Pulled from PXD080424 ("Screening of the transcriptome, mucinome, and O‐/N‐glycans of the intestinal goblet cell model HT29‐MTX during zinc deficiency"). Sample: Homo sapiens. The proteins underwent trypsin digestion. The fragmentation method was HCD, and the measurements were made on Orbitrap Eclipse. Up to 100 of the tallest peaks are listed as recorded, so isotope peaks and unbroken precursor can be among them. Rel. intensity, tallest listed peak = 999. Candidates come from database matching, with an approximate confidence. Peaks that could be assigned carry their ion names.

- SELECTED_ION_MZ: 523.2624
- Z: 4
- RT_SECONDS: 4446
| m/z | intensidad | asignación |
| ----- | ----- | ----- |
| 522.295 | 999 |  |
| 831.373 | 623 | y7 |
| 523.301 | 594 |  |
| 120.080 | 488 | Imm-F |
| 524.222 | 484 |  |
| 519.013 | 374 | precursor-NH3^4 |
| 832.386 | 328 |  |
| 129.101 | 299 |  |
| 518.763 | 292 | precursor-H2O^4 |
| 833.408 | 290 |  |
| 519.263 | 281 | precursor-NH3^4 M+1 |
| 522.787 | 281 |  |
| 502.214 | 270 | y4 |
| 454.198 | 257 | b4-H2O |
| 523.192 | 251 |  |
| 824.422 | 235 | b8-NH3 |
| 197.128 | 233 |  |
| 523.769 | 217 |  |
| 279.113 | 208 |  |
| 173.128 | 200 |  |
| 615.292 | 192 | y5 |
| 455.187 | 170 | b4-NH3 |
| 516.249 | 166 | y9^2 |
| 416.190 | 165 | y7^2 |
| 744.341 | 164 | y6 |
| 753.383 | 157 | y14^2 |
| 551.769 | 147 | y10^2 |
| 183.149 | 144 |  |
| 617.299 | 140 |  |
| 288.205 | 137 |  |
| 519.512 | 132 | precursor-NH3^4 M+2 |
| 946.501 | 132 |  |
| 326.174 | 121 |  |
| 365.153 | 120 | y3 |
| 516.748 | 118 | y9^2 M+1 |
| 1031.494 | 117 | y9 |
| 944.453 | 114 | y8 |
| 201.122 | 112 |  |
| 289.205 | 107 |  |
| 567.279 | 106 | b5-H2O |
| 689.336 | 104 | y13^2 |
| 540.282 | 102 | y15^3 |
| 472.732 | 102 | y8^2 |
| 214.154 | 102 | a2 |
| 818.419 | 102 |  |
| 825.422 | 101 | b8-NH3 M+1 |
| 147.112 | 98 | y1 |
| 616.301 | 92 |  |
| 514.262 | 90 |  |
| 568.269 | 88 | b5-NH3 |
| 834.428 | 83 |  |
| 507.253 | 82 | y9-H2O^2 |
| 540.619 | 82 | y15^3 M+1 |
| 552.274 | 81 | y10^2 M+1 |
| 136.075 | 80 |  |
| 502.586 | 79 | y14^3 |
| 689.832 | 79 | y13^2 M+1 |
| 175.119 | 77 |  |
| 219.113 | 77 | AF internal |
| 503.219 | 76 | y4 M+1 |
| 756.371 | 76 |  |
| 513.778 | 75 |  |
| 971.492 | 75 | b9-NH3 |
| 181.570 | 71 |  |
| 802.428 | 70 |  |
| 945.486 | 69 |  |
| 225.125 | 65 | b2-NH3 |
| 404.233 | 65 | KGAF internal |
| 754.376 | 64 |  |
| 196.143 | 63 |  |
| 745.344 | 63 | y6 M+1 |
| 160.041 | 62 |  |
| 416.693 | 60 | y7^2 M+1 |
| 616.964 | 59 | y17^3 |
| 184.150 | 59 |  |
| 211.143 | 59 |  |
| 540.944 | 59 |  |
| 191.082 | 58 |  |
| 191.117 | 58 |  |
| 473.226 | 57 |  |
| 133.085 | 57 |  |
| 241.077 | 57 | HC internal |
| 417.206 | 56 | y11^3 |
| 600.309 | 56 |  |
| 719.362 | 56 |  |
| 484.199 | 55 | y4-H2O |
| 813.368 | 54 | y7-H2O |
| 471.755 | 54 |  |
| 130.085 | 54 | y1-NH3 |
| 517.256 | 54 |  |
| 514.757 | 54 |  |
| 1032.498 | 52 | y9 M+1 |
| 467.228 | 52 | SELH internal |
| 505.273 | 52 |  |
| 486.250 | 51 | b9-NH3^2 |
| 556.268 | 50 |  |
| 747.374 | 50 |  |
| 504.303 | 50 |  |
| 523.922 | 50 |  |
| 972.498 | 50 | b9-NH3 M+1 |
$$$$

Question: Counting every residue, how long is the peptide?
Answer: A total of 19 residues.

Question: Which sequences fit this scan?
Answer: QLDDLKGAFASLSELHCDK (confidence 99%)

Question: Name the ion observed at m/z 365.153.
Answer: What appears at m/z 365.153 is y3, namely the last 3 residues (CDK), charge 1+.

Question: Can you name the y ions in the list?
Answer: y1, y3, y4, y5, y6, y7, y8, y9, y10, y11, y13, y14, y15 and y17.

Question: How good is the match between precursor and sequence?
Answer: The theoretical m/z is 523.2610, which gives an error of +2.6 ppm.